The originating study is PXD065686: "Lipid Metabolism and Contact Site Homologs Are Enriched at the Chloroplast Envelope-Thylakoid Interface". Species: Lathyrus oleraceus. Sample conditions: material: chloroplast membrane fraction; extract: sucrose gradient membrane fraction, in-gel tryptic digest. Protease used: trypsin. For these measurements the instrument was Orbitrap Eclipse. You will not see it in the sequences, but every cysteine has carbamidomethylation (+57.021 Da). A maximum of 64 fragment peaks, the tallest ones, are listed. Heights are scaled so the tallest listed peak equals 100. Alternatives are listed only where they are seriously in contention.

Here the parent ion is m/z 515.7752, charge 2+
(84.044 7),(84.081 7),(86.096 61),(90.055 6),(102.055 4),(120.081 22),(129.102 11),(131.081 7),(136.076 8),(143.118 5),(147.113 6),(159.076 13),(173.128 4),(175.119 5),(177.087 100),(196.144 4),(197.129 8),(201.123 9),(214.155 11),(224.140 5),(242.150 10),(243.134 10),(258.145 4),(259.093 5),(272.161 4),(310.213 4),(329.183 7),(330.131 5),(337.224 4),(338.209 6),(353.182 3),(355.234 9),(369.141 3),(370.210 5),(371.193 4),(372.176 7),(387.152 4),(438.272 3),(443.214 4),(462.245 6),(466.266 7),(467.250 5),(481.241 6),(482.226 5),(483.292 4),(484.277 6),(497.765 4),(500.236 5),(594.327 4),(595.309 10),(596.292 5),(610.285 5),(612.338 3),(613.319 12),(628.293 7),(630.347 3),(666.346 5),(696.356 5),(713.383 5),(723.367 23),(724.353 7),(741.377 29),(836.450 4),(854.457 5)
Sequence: QLLEEAGLSA - 99%
Modifications: none
Formula: C44H75N11O17
Theoretical neutral mass: 1029.5342 Da
Mass error: +1.6 ppm
Explained intensity: 73%
Backbone bonds with an ion: 7 of 9
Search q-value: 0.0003
Order taken from the database: Q1-L2, A6-G7
What each peak is: 84.044 (E-H2O immonium); 86.096 (L/I immonium); 90.055 (y(1)); 102.055 (E immonium); 159.076 (y(2)-H2O); 173.128 (internal LS-CO); 177.087 (y(2)); 201.123 (internal LS); 214.155 (a(2)); 224.140 (b(2)-H2O); 242.150 (b(2)); 243.134 (internal LE); 258.145 (internal GLS); 259.093 (internal EE); 272.161 (y(3)-H2O); 329.183 (y(4)-H2O); 330.131 (internal EEA); 337.224 (b(3)-H2O); 338.209 (b(3)-NH3); 355.234 (b(3)); 371.193 (internal EAGL); 372.176 (internal LEE); 387.152 (internal EEAG); 443.214 (internal LEEA); 466.266 (b(4)-H2O); 467.250 (b(4)-NH3); 484.277 (b(4)); 595.309 (b(5)-H2O); 596.292 (b(5)-NH3); 613.319 (b(5)); 666.346 (b(6)-H2O); 713.383 (a(7)); 723.367 (b(7)-H2O); 724.353 (b(7)-NH3); 741.377 (b(7)); 836.450 (b(8)-H2O); 854.457 (b(8))